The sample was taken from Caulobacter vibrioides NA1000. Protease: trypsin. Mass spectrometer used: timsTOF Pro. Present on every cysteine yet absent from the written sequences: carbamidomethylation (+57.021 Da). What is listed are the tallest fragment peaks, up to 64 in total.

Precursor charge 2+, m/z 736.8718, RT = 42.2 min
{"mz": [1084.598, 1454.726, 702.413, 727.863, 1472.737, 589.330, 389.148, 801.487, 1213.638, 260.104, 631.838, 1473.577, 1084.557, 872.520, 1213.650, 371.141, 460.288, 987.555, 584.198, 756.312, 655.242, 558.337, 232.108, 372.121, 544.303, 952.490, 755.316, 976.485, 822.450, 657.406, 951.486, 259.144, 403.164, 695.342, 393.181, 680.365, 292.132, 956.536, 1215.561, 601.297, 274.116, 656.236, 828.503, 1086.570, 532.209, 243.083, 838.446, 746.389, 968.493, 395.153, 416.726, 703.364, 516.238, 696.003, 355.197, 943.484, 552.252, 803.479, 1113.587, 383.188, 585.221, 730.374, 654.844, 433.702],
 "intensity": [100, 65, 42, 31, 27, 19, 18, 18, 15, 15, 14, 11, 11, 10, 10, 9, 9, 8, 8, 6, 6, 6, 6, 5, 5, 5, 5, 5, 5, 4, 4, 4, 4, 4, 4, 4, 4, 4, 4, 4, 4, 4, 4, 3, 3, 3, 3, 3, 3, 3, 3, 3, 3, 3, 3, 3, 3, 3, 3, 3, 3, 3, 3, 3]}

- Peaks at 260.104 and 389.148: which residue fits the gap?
  The separation is 129.044, consistent with glutamate (E) at residue mass 129.043.

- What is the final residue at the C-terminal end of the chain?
  That is arginine (R).

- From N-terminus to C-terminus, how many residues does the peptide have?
  The peptide has 13 residues.

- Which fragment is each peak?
  460.288 [y4], 589.330 [y5], 702.413 [y6], 801.487 [y7], 872.520 [y8], 987.555 [y9], 1084.598 [y10], 1213.638 [y11], 260.104 [b2], 389.148 [b3], 259.144 [y2-NH3], 243.083 [b2-NH3], 371.141 [b3-H2O], 372.121 [b3-NH3], 584.198 [b5-NH3], 655.242 [b6-NH3], 232.108 [a2], 727.863 [p-H2O^2], 1472.737 [p]

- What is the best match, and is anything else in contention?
  QMEPDAVLEAITR, 0.99

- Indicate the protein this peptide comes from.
  2-isopropylmalate synthase (leuA, B8H607), residues 122 to 134.

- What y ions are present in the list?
  y4, y5, y6, y7, y8, y9, y10 and y11.

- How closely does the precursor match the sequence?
  The calculated value is m/z 736.8743, and the resulting error is -3.4 ppm.